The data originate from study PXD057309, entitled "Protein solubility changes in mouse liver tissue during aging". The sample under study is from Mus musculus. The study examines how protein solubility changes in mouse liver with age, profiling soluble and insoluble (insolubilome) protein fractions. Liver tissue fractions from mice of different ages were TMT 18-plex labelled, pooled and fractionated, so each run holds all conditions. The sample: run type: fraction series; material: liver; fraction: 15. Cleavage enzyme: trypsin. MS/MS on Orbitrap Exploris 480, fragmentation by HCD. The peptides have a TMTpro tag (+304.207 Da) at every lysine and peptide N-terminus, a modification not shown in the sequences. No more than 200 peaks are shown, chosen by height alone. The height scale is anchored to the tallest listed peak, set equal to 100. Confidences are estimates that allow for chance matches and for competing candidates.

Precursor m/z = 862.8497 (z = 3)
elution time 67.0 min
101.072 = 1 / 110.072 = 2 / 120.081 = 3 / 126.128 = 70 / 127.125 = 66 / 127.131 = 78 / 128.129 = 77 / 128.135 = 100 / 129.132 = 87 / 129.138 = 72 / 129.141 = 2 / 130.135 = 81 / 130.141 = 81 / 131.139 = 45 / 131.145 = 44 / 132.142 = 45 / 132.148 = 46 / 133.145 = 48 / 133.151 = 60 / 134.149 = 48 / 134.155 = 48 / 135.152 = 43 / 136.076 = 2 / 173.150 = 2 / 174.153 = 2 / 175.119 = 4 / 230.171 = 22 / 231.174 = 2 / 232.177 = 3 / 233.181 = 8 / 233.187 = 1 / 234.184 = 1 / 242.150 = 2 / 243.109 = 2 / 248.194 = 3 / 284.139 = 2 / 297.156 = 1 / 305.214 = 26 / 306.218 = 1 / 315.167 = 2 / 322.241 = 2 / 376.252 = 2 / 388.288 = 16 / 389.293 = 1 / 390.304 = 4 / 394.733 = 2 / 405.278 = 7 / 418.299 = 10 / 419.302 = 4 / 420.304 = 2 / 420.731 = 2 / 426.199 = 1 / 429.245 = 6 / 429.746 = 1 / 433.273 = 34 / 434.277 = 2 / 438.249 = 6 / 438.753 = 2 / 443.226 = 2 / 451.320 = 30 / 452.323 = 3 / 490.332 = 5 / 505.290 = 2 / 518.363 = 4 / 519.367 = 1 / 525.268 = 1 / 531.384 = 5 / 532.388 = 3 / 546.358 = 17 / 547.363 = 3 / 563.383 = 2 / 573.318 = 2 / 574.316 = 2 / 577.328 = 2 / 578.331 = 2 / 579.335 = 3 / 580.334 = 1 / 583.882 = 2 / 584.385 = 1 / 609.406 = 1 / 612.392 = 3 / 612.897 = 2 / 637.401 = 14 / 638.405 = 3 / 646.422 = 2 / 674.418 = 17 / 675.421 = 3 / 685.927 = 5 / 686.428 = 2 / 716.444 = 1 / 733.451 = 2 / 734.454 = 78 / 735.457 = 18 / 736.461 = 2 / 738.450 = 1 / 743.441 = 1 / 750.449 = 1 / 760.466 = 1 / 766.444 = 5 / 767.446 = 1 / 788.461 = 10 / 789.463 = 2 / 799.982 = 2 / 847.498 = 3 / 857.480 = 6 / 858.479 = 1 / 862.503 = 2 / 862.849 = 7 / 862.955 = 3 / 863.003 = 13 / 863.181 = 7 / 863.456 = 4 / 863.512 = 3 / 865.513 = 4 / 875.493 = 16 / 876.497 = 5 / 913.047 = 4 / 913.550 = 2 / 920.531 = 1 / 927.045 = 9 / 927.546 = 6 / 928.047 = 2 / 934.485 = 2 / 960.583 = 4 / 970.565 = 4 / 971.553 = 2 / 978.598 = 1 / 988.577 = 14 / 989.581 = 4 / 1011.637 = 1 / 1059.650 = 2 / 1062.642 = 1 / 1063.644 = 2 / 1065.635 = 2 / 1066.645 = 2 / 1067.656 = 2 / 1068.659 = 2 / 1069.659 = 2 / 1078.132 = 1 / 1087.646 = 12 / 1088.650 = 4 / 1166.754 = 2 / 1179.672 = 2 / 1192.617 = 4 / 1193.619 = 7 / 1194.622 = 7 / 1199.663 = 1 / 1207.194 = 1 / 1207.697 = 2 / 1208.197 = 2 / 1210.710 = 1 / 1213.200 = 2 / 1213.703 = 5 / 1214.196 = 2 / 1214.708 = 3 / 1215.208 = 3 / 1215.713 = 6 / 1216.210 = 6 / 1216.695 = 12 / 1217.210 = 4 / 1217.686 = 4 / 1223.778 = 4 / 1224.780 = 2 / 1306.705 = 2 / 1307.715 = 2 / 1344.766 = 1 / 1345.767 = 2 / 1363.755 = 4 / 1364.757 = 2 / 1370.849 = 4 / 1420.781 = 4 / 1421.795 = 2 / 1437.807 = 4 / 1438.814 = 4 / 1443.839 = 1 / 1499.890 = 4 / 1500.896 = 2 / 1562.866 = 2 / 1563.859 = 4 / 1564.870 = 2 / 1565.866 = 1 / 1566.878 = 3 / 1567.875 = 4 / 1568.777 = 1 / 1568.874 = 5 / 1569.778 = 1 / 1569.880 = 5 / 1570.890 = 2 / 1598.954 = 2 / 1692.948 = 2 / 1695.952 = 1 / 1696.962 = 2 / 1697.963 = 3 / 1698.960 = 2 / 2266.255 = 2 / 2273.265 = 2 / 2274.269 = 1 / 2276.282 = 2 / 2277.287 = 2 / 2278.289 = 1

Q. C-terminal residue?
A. Lysine, written K.

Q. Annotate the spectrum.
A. 451.320 (y1); 637.401 (y2); 734.454 (y3); 1166.754 (y4); 583.882 (y4(2+)); 1223.778 (y5); 612.392 (y5(2+)); 1370.849 (y6); 685.927 (y6(2+)); 1499.890 (y7); 750.449 (y7(2+)); 1598.954 (y8); 799.982 (y8(2+)); 433.273 (b1); 546.358 (b2); 674.418 (b3); 788.461 (b4); 875.493 (b5); 988.577 (b6); 1087.646 (b7); 1216.695 (b8); 1363.755 (b9); 1420.781 (b10); 927.045 (b11(2+)); 716.444 (y3-H2O); 857.480 (b5-H2O); 970.565 (b6-H2O); 971.553 (b6-NH3); 1199.663 (b8-NH3); 405.278 (a1); 518.363 (a2); 646.422 (a3); 760.466 (a4); 847.498 (a5); 960.583 (a6); 1059.650 (a7); 862.849 (prec(3+)); 242.150 (internal-LQ); 243.109 (internal-QN); 284.139 (internal-PW); 297.156 (internal-NSL-H2O); 315.167 (internal-NSL); 443.226 (internal-LQNS); 490.332 (internal-GK); 766.444 (internal-EFGK); 101.072 (Imm-Q); 120.081 (Imm-F); 305.214 (cleaved tag); 126.128 (tag reporter); 127.125 (tag reporter); 127.131 (tag reporter); 128.129 (tag reporter); 128.135 (tag reporter); 129.132 (tag reporter); 129.138 (tag reporter); 129.141 (tag reporter); 130.135 (tag reporter); 130.141 (tag reporter); 131.139 (tag reporter); 131.145 (tag reporter); 132.142 (tag reporter); 132.148 (tag reporter); 133.145 (tag reporter); 133.151 (tag reporter); 134.149 (tag reporter); 134.155 (tag reporter); 135.152 (tag reporter); 306.218 (cleaved tag iso1); 434.277 (b1 iso1); 452.323 (y1 iso1); 519.367 (a2 iso1); 547.363 (b2 iso1); 584.385 (y4(2+) iso1); 612.897 (y5(2+) iso1); 638.405 (y2 iso1); 675.421 (b3 iso1); 686.428 (y6(2+) iso1); 735.457 (y3 iso1); 736.461 (y3 iso2); 767.446 (internal-EFGK iso1); 789.463 (b4 iso1); 858.479 (b5-H2O iso1); 863.181 (prec(3+) iso1); 863.512 (prec(3+) iso2); 876.497 (b5 iso1); 927.546 (b11(2+) iso1); 928.047 (b11(2+) iso2); 989.581 (b6 iso1); 1088.650 (b7 iso1); 1224.780 (y5 iso1); 1364.757 (b9 iso1); 1421.795 (b10 iso1); 1500.896 (y7 iso1)

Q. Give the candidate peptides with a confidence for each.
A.
* QLQNSLVEFGKPWK, 99%